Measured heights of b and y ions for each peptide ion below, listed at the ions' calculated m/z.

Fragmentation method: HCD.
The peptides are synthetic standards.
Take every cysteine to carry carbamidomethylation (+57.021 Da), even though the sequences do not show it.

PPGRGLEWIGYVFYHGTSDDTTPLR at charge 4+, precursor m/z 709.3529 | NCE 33
175.119	19	y1
294.179	4	y5^2
354.195	23	b7^2
385.256	19	y3
447.235	43	b8^2
486.303	5	y4
503.777	21	b9^2
532.288	18	b10^2
587.351	34	y5
591.281	9	y15^3
591.635	8	b15^3
600.286	50	y11^2
610.642	9	b16^3
613.819	15	b11^2
663.354	27	b12^2
681.818	20	y12^2
702.378	22	y6
707.383	30	b7
736.888	15	b13^2
755.352	29	y13^2
804.886	28	y14^2
817.405	13	y7
818.420	12	b14^2
880.766	9	y23^3
886.418	17	y15^2
887.431	13	b24^3
893.463	48	b8
904.437	28	y8
913.117	100	y24^3
914.929	93	y16^2
971.471	15	y17^2
1005.485	15	y9
1062.506	83	y10
1064.510	19	y18^2
1199.565	32	y11
1362.628	12	y12

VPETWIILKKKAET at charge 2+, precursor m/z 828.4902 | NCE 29
120.066	10	y1
197.128	18	b2
320.145	3	y3
326.171	14	b3
427.219	24	b4
448.240	21	y4
576.335	26	y5
613.298	16	b5
615.384	6	y10^2
665.908	19	y11^2
668.921	24	b11^2
704.440	19	b12^2
726.382	19	b6
730.430	12	y12^2
778.956	100	y13^2
817.514	27	y7
839.466	12	b7
930.598	28	y8
1043.682	21	y9
1229.762	11	y10
1330.809	8	y11
1459.852	7	y12

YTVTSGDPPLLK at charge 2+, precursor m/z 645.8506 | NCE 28
147.113	2	y1
260.197	2	y2
265.118	21	b2
364.187	2	b3
373.281	1	y3
413.737	1	y8^2
464.261	2	y9^2
465.234	4	b4
470.334	4	y4
513.795	1	y10^2
552.266	1	b5
564.319	1	y11^2
567.386	100	y5
609.288	1	b6
682.413	2	y6
724.315	1	b7
739.435	9	y7
821.368	1	b8
826.467	22	y8
918.420	1	b9
927.515	36	y9
1026.583	17	y10
1031.504	1	b10
1127.631	3	y11
1144.589	1	b11

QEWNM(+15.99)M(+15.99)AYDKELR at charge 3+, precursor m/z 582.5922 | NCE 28
175.119	17	y1
258.108	17	b2
273.174	14	y4^2
288.203	38	y2
330.687	10	y5^2
412.219	20	y6^2
417.246	15	y3
444.188	2	b3
447.738	14	y7^2
521.255	27	y8^2
545.341	18	y4
594.773	53	y9^2
651.794	100	y10^2
660.367	22	y5
744.834	75	y11^2
809.355	12	y12^2
823.431	26	y6
894.468	16	y7
1041.503	8	y8

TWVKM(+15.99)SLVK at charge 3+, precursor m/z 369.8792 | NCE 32
147.113	100	y1
246.181	47	y2
288.134	41	b2
297.170	1	y5^2
359.265	10	y3
361.217	32	y6^2
387.203	3	b3
410.752	28	y7^2
446.297	30	y4
503.791	2	y8^2
515.298	1	b4
593.333	50	y5
662.333	1	b5
721.428	36	y6
749.365	1	b6
820.496	9	y7

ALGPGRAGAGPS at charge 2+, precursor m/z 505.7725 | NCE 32
185.128	19	b2
203.103	35	y2
242.150	5	b3
260.124	12	y3
331.161	1	y4
385.201	32	y9^2
388.183	1	y5
413.712	36	y10^2
453.251	1	b11^2
459.220	1	y6
470.254	3	y11^2
552.325	3	b6
615.321	1	y7
623.362	1	b7
672.342	13	y8
680.384	3	b8
751.421	9	b9
769.395	28	y9
808.442	24	b10
826.417	100	y10
939.501	1	y11

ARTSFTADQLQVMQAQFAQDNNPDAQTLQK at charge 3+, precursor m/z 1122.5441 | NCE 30
147.113	13	y1
275.171	19	y2
388.255	16	y3
425.706	5	b8^2
489.303	37	y4
489.736	12	b9^2
546.278	17	b10^2
563.294	11	b5
610.307	17	b11^2
617.362	18	y5
659.841	21	b12^2
664.341	9	b6
686.329	4	y12^2
688.399	38	y6
735.378	17	b7
789.391	5	b14^2
803.426	9	y7
824.909	7	b15^2
850.405	52	b8
900.479	100	y8
962.473	6	b17^2
978.464	39	b9
1014.521	18	y9
1091.548	38	b10
1128.564	23	y10
1219.607	54	b11
1243.591	24	y11
1318.675	38	b12
1371.650	17	y12
1442.687	18	y13
1449.715	25	b13
1577.774	15	b14
1589.755	15	y14
1648.811	10	b15
1776.870	9	b16
1788.851	5	y16
1923.938	5	b17

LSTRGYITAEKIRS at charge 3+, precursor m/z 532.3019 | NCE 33
106.050	23	y1
201.123	14	b2
252.169	9	y4^2
258.150	7	b5^2
262.151	15	y2
316.690	9	y5^2
339.682	6	b6^2
352.208	26	y6^2
375.235	45	y3
396.224	10	b7^2
402.732	56	y7^2
446.748	18	b8^2
459.274	10	y8^2
482.267	8	b9^2
632.373	90	y5
678.357	74	b6
697.891	31	y12^2
703.410	100	y6
741.407	91	y13^2
791.441	50	b7
804.457	90	y7
892.489	20	b8
963.526	18	b9
1092.568	15	b10

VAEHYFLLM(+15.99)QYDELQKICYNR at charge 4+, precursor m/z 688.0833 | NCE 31
171.113	34	b2
175.119	58	y1
219.111	20	b4^2
289.162	14	y2
300.155	16	b3
363.174	8	y5^2
374.177	7	b6^2
427.221	13	y6^2
437.214	27	b4
452.225	33	y3
487.261	10	b8^2
491.250	10	y7^2
547.792	15	y8^2
600.278	54	b5
612.256	100	y4
669.827	52	y10^2
725.340	92	y5
747.346	74	b6
751.359	57	y11^2
815.388	29	y12^2
853.435	67	y6
860.430	90	b7
888.906	15	y13^2
973.514	40	b8
981.493	40	y7
1094.578	14	y8
1223.620	10	y9
1338.647	10	y10

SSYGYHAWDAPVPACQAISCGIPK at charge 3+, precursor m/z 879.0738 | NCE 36
147.113	13	y1
175.071	3	b2
244.166	100	y2
395.156	2	b4
414.271	2	y4
574.302	12	y5
618.259	4	b11^2
651.321	7	y12^2
661.334	20	y6
695.278	24	b6
766.315	34	b7
774.418	12	y7
845.455	18	y8
952.395	11	b8
973.514	6	y9
1031.460	3	b19^2
1067.422	30	b9
1111.475	5	b20^2
1133.544	10	y10
1138.459	44	b10
1204.581	2	y11
1235.512	7	b11
1301.634	16	y12
1334.580	15	b12

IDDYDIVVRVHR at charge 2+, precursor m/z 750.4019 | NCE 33
175.119	73	y1
229.118	7	b2
312.178	7	y2
344.145	17	b3
383.246	4	y6^2
411.246	8	y3
439.788	85	y7^2
497.301	6	y8^2
507.209	3	b4
578.833	92	y9^2
622.235	14	b5
636.346	100	y10^2
666.416	3	y5
693.860	10	y11^2
735.320	3	b6
765.484	5	y6
993.595	4	y8
1089.557	7	b9
1156.659	3	y9
1188.626	3	b10
1325.685	25	b11

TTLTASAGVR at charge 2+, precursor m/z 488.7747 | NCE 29
175.119	12	y1
203.103	31	b2
316.187	2	b3
331.209	2	y3
387.727	2	y8^2
402.246	10	y4
417.234	2	b4
488.271	22	b5
489.278	74	y5
560.315	58	y6
575.304	2	b6
661.363	100	y7
774.447	63	y8
875.495	2	y9

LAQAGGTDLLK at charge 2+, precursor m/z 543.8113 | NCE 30
147.113	36	y1
185.128	39	b2
260.197	14	y2
313.187	37	b3
352.203	5	y7^2
373.281	9	y3
384.224	11	b4
451.751	17	y9^2
589.356	9	y5
646.377	14	y6
703.398	79	y7
714.342	7	b8
774.436	100	y8
902.494	29	y9
973.531	23	y10